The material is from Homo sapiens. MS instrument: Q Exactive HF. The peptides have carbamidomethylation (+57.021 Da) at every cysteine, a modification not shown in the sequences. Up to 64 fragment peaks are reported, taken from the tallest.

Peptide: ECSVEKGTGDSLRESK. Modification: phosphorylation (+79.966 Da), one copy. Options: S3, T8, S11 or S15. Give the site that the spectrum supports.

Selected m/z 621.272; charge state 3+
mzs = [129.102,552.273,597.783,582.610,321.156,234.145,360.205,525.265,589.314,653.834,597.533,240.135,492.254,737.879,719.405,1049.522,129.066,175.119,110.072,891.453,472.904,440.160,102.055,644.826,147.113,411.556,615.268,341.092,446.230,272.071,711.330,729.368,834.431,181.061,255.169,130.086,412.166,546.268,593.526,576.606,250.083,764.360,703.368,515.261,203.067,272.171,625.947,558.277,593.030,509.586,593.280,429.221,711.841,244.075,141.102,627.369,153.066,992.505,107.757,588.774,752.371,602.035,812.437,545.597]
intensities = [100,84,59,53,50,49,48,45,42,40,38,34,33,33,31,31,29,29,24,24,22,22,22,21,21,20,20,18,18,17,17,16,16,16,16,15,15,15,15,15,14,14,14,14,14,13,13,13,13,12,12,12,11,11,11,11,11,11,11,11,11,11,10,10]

A modification at S3 accounts for y10++ at 525.265, y11++ at 589.314 and y12++ at 653.834, whereas one at T8 does not. Putting the modification on S3 matches y6++ at 360.205, y10++ at 525.265 and y11++ at 589.314; putting it on S11 does not. Ion(s) y2 at 234.145, y6++ at 360.205 and y10++ at 525.265: match for S3, no match for S15. Assigned site S3: ECS[Phospho]VEKGTGDSLRESK.

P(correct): 99%
Fragment matches:
- 102.055: a1
- 129.102: y1-H2O
- 130.086: y1-NH3
- 147.113: y1
- 234.145: y2
- 272.071: b2-H2O
- 360.205: y6++
- 446.230: y8++
- 525.265: y10++
- 589.314: y11++
- 615.268: parent-H2O+++
- 644.826: y12-H2O++
- 653.834: y12++
- 703.368: y13++
- 719.405: y6
- 737.879: y14-H3PO4++
- 834.431: y7
- 891.453: y8
- 992.505: y9
- 1049.522: y10